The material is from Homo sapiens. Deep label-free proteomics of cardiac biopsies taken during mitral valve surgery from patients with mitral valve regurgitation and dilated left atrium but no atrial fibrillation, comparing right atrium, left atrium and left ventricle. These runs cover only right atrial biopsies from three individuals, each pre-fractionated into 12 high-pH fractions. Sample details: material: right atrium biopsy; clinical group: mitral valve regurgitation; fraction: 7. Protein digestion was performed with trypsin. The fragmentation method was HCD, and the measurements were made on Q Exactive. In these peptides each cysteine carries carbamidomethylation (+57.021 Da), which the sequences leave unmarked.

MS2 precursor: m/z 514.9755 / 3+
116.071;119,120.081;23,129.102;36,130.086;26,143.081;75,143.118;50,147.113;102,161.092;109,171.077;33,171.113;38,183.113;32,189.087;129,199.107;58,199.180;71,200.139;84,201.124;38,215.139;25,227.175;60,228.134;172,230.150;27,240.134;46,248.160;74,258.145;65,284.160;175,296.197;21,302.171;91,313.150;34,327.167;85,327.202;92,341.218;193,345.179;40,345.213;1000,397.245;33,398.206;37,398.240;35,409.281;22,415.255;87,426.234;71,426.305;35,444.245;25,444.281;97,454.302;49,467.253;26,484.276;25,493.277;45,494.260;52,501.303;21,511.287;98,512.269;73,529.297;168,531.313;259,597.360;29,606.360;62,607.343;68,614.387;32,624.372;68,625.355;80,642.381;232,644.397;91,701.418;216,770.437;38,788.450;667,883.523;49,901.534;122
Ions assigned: y(1) at 147.11 | y(2) at 248.16 | y(3) at 345.21 | y(4) at 444.28 | y(5) at 531.31 | y(6) at 644.40 | y(7) at 701.42 | y(8) at 788.45 | y(9) at 901.53 | b(2) at 189.09 | b(3) at 302.17 | b(4) at 415.26 | b(5) at 529.30 | b(6) at 642.38 | y(1)-H2O at 129.10 | y(1)-NH3 at 130.09 | y(2)-H2O at 230.15 | y(2)-NH3++ at 116.07 | y(3)-H2O at 327.20 | y(8)-H2O at 770.44 | y(9)-H2O at 883.52 | b(2)-H2O at 171.08 | b(3)-H2O at 284.16 | b(4)-H2O at 397.25 | b(5)-H2O at 511.29 | b(5)-NH3 at 512.27 | b(6)-H2O at 624.37 | b(6)-NH3 at 625.36 | a(2) at 161.09 | a(5) at 501.30 | a(6) at 614.39 | internal GL-CO at 143.12 | internal GL at 171.11 | internal LS-H2O at 183.11 | internal PT at 199.11 | internal LL-CO at 199.18 | internal LN-CO at 200.14 | internal LS at 201.12 | internal TL at 215.14 | internal LL at 227.18 | internal LN at 228.13 | internal LSG-H2O at 240.13 | internal LSG at 258.15 | internal LLN at 341.22 | internal SGLS at 345.18 | internal LLNI at 454.30
Top candidate: STLLNILSGLSVPTK
Chance of being right: 0.99
Other candidates: -
Modified residues: none
Molecular formula: C69H123N17O22
Calculated mass: 1541.9029 Da
Mass error: +1.2 ppm
Matched intensity: 88%
Observed mass: 1541.905 Da
Residues whose order the peaks leave open: S1-T2